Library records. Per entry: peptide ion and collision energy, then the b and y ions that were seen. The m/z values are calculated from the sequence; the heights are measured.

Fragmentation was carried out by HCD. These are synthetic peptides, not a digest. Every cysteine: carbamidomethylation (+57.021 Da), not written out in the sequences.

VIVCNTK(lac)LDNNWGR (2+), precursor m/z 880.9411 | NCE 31
- (175.119) 32 y1
- (213.160) 100 b2
- (232.140) 49 y2
- (312.228) 10 b3
- (418.220) 14 y3
- (500.778) 2 b8(2+)
- (532.263) 9 y4
- (537.770) 1 y8(2+)
- (588.294) 3 y9(2+)
- (645.315) 1 y10(2+)
- (646.306) 26 y5
- (761.333) 51 y6
- (793.885) 1 b13(2+)
- (874.417) 53 y7
- (887.466) 1 b7
- (1074.533) 24 y8
- (1175.580) 34 y9
- (1289.623) 28 y10

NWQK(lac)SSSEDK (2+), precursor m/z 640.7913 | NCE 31
- (147.113) 100 y1
- (262.140) 44 y2
- (301.130) 48 b2
- (391.182) 25 y3
- (402.188) 6 b6(2+)
- (429.188) 46 b3
- (478.214) 33 y4
- (490.730) 11 y8(2+)
- (510.225) 14 b8(2+)
- (565.246) 58 y5
- (629.304) 5 b4
- (652.278) 44 y6
- (852.395) 38 y7
- (980.453) 80 y8

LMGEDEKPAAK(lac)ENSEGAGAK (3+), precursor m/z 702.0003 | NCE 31
- (147.113) 13 y1
- (245.132) 26 b2
- (275.171) 16 y3
- (302.153) 6 b3
- (346.208) 3 y4
- (402.184) 1 b7(2+)
- (403.230) 14 y5
- (431.196) 3 b4
- (531.757) 4 y10(2+)
- (532.273) 8 y6
- (546.223) 4 b5
- (602.794) 1 y12(2+)
- (619.305) 6 y7
- (651.320) 13 y13(2+)
- (675.265) 1 b6
- (715.368) 14 y14(2+)
- (733.348) 15 y8
- (779.889) 8 y15(2+)
- (803.360) 1 b7
- (837.402) 8 y16(2+)
- (862.390) 20 y9
- (900.413) 1 b8
- (901.924) 4 y17(2+)
- (915.415) 2 b17(2+)
- (930.435) 100 y18(2+)
- (971.450) 2 b9
- (995.955) 16 y19(2+)
- (1042.487) 1 b10
- (1062.506) 11 y10
- (1133.543) 6 y11
- (1204.580) 2 y12
- (1301.633) 51 y13

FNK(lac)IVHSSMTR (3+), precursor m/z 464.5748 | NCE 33
- (175.119) 31 y1
- (262.119) 24 b2
- (276.167) 7 y2
- (359.669) 56 y6(2+)
- (407.207) 8 y3
- (409.203) 16 y7(2+)
- (462.235) 19 b3
- (465.745) 7 y8(2+)
- (494.239) 30 y4
- (565.803) 33 y9(2+)
- (575.319) 2 b4
- (581.271) 100 y5
- (609.303) 4 b10(2+)
- (622.824) 18 y10(2+)
- (718.330) 93 y6
- (817.398) 81 y7
- (930.483) 32 y8

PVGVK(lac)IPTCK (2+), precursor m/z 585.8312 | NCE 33
- (147.113) 46 y1
- (197.128) 100 b2
- (254.150) 82 b3
- (353.218) 33 b4
- (553.334) 65 b5
- (666.419) 36 b6
- (974.534) 17 y8

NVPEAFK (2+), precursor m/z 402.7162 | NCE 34
- (147.113) 40 y1
- (214.119) 16 b2
- (294.181) 39 y2
- (296.160) 29 y5(2+)
- (311.171) 1 b3
- (365.218) 54 y3
- (494.261) 33 y4
- (591.314) 100 y5

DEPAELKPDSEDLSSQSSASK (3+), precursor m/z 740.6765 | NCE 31
- (147.113) 25 y1
- (234.145) 7 y2
- (245.077) 100 b2
- (305.182) 7 y3
- (342.130) 1 b3
- (392.214) 3 y4
- (479.246) 28 y5
- (541.754) 24 b10(2+)
- (607.305) 7 y6
- (655.293) 3 b6
- (694.337) 26 y7
- (719.321) 24 y14(2+)
- (763.846) 4 b14(2+)
- (781.369) 32 y8
- (783.368) 2 y15(2+)
- (839.910) 5 y16(2+)
- (894.453) 7 y9
- (904.431) 11 y17(2+)
- (939.950) 5 y18(2+)
- (958.424) 2 b18(2+)
- (988.476) 16 y19(2+)
- (1009.480) 2 y10
- (1082.500) 5 b10
- (1138.522) 41 y11
- (1211.543) 1 b11
- (1225.554) 4 y12
- (1326.570) 1 b12
- (1437.634) 19 y14
- (1439.654) 1 b13

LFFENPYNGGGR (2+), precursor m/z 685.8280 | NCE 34
- (175.119) 16 y1
- (232.140) 1 y2
- (261.160) 35 b2
- (289.162) 2 y3
- (312.148) 1 y6(2+)
- (346.183) 9 y4
- (360.675) 5 y7(2+)
- (408.228) 6 b3
- (417.696) 1 y8(2+)
- (460.226) 11 y5
- (537.271) 2 b4
- (623.290) 10 y6
- (720.342) 100 y7
- (834.385) 50 y8
- (963.428) 35 y9
- (1110.496) 47 y10
- (1257.565) 4 y11

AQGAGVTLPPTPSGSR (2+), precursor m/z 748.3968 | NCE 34
- (175.119) 21 y1
- (200.103) 8 b2
- (257.124) 11 b3
- (328.162) 3 b4
- (385.183) 2 b5
- (399.709) 5 y8(2+)
- (456.251) 2 y9(2+)
- (503.257) 7 y5
- (585.299) 2 b7
- (701.358) 6 y7
- (798.410) 100 y8
- (911.495) 13 y9
- (1012.542) 26 y10
- (1111.611) 4 y11
- (1168.632) 15 y12
- (1296.691) 10 y14

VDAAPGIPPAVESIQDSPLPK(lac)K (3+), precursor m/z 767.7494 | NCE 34
- (147.113) 8 y1
- (347.229) 5 y2
- (357.177) 1 b4
- (444.282) 100 y3
- (454.230) 1 b5
- (557.366) 39 y4
- (624.335) 2 b7
- (984.536) 43 y8
- (988.546) 2 b11
- (1117.589) 14 b12
- (1184.652) 21 y10
- (1204.621) 1 b13